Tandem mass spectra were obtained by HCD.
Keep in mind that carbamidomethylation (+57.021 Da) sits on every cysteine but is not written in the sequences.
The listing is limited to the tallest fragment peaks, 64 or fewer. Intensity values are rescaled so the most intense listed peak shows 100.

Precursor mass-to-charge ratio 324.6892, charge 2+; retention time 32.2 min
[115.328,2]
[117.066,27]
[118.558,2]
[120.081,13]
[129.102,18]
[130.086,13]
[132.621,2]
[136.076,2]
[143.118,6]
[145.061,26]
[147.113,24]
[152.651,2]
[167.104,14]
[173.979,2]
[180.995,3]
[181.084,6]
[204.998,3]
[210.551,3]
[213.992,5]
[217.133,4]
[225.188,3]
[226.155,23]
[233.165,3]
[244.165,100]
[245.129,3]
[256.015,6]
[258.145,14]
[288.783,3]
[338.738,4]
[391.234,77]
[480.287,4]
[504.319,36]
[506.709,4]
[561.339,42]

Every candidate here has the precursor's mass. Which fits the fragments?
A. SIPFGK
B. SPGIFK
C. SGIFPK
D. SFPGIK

SGIFPK, labeled C.

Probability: 0.98
Assigned peaks:
mz,ion
117.066,a2
120.081,imm(F)
129.102,y1-H2O
130.086,y1-NH3
145.061,b2
147.113,y1
217.133,int(FP-CO)
226.155,y2-H2O
244.165,y2
245.129,int(FP)
258.145,b3
391.234,y3
504.319,y4
561.339,y5